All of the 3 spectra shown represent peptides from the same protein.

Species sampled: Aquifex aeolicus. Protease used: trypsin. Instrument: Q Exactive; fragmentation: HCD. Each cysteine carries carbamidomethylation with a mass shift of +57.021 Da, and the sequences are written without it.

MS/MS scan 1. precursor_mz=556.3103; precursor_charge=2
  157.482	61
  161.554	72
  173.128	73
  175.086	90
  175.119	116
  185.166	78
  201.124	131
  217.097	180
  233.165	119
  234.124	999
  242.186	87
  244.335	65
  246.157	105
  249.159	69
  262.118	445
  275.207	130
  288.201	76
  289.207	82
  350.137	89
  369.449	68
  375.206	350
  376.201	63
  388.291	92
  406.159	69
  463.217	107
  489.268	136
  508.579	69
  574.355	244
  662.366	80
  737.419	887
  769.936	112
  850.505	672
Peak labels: 275.207 -> y(2), 388.291 -> y(3), 574.355 -> y(5), 737.419 -> y(6), 850.505 -> y(7), 262.118 -> b(2), 375.206 -> b(3), 234.124 -> a(2), 242.186 -> int. LK, 350.137 -> int. YGE, 463.217 -> int. LYGE
Call: NFLYGELKK (almost certain)

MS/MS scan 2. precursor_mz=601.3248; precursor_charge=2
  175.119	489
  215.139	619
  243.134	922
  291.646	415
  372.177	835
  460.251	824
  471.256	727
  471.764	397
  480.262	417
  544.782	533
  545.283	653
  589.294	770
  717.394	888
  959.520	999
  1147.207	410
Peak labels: 175.119 -> y(1), 460.251 -> y(4), 589.294 -> y(5), 717.394 -> y(6), 959.520 -> y(8), 480.262 -> y(8)++, 544.782 -> y(9)++, 243.134 -> b(2), 372.177 -> b(3), 471.256 -> y(8)-H2O++, 215.139 -> a(2), 545.283 -> y(9)++ M+1
Call: IEELKEGVER (almost certain)

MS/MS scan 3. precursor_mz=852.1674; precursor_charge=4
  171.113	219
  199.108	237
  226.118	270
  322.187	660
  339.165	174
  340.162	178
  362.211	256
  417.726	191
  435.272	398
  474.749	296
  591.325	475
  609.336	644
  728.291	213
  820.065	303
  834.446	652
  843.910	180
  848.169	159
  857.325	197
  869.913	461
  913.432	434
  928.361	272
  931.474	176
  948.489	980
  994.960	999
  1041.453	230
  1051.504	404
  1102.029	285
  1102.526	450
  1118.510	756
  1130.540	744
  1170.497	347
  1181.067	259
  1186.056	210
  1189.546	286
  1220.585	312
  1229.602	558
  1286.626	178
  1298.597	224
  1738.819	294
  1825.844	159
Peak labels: 728.291 -> y(5), 857.325 -> y(6), 928.361 -> y(7), 1041.453 -> y(8), 1170.497 -> y(9), 1298.597 -> y(10), 1738.819 -> y(14), 869.913 -> y(14)++, 1825.844 -> y(15), 913.432 -> y(15)++, 994.960 -> y(16)++, 1051.504 -> y(17)++, 1102.029 -> y(18)++, 1130.540 -> y(19)++, 1181.067 -> y(20)++, 1229.602 -> y(21)++, 820.065 -> y(21)+++, 322.187 -> b(3), 435.272 -> b(4), 609.336 -> b(6), 834.446 -> b(8), 417.726 -> b(8)++, 948.489 -> b(9), 474.749 -> b(9)++, 1220.585 -> y(21)-H2O++, 591.325 -> b(6)-H2O, 931.474 -> b(9)-NH3, 171.113 -> int. PT-CO, 199.108 -> int. PT, 226.118 -> int. PQ, 340.162 -> int. PQN, 1102.526 -> y(18)++ M+1
Call: ALHISSPQNPTGTLYSPETLKELAEYCEEK (almost certain)

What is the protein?
Aminotransferase (AspC family) (aspC3, O66737).

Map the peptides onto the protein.
ALHISSPQNPTGTLYSPETLKELAEYCEEK (156-185), NFLYGELKK (284-292), IEELKEGVER (355-364).

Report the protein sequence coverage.
49 of 373 residues (13%).